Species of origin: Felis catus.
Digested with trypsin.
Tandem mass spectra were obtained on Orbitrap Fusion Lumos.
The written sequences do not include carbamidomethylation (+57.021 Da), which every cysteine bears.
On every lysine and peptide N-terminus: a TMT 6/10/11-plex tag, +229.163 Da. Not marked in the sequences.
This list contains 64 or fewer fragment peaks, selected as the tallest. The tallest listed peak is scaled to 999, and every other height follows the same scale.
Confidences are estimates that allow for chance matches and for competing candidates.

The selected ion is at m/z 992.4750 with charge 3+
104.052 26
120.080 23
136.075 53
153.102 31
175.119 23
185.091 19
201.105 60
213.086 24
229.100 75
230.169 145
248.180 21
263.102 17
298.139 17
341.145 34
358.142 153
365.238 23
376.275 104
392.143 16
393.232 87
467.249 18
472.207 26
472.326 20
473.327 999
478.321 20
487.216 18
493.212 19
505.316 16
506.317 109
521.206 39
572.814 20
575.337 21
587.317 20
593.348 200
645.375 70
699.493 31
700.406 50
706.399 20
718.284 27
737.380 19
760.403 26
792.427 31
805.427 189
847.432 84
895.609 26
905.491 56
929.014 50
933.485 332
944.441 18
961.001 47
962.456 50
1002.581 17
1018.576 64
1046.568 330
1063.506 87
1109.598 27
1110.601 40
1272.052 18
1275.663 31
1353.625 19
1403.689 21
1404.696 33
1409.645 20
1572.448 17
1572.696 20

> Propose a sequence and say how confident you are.
YISPDQLPMEYGGTMTDSDGDPK
Match probability: 99%

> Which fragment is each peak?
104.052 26 M immonium
120.080 23 n/a
136.075 53 Y immonium
153.102 31 n/a
175.119 23 n/a
185.091 19 int(SP)
201.105 60 int(PM-CO)
213.086 24 int(PD)
229.100 75 int(PM)
230.169 145 intact tag
248.180 21 n/a
263.102 17 n/a
298.139 17 n/a
341.145 34 int(PDQ)
358.142 153 int(PME)
365.238 23 a1
376.275 104 y1
392.143 16 n/a
393.232 87 b1
467.249 18 n/a
472.207 26 n/a
472.326 20 n/a
473.327 999 y2
478.321 20 a2
487.216 18 n/a
493.212 19 n/a
505.316 16 n/a
506.317 109 b2
521.206 39 int(PMEY)
572.814 20 n/a
575.337 21 b3-H2O
587.317 20 n/a
593.348 200 b3
645.375 70 y4
699.493 31 n/a
700.406 50 n/a
706.399 20 n/a
718.284 27 n/a
737.380 19 n/a
760.403 26 y5
792.427 31 n/a
805.427 189 b5
847.432 84 y6
895.609 26 n/a
905.491 56 a6
929.014 50 n/a
933.485 332 b6
944.441 18 y7-H2O
961.001 47 n/a
962.456 50 y7
1002.581 17 n/a
1018.576 64 a7
1046.568 330 b7
1063.506 87 y8
1109.598 27 n/a
1110.601 40 n/a
1272.052 18 n/a
1275.663 31 n/a
1353.625 19 n/a
1403.689 21 n/a
1404.696 33 n/a
1409.645 20 y12
1572.448 17 n/a
1572.696 20 y13

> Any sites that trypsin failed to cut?
The peptide contains none.

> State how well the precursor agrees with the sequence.
The error is +1.7 ppm, given a calculated m/z of 992.4733.

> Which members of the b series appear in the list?
b1, b2, b3, b5, b6 and b7.